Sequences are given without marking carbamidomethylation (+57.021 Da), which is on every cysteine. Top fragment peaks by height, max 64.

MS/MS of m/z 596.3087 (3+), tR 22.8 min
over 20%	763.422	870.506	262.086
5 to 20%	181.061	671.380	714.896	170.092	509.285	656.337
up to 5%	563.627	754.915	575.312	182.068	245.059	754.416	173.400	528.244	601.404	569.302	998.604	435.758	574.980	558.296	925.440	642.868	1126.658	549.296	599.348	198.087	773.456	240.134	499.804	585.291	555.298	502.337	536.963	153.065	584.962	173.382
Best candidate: NM[+15.9949]PSGSAQKPGDVLITR (confidence 99%)
Modifications: oxidation on M2; Matched intensity: 80%; Bond coverage: 12 of 16; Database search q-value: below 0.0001; Source protein: Probable cytosol aminopeptidase (pepA, A0A0D8FY16); Cleavage: one end was not made by the enzyme
Peak assignments:
198.087: b2-CH4SO
245.059: b2-NH3
262.086: b2
435.758: y8²⁺
499.804: y9²⁺
502.337: y4
509.285: y15³⁺
528.244: internal PSGSAQ
558.296: y16³⁺
574.980: precursor-CH4SO³⁺
575.312: precursor-CH4SO³⁺ isotope
599.348: y11²⁺
601.404: y5
642.868: y12²⁺
671.380: y13²⁺
714.896: y14²⁺
754.416: y15-H2O²⁺
754.915: y15-NH3²⁺
763.422: y15²⁺
773.456: y7
870.506: y8
998.604: y9
1126.658: y10

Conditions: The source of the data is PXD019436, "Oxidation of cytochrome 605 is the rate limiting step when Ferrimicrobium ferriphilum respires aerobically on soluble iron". The sample was taken from Ferrimicrobium acidiphilum DSM 19497. The protease used was trypsin. Acquisition: HCD on Orbitrap Fusion.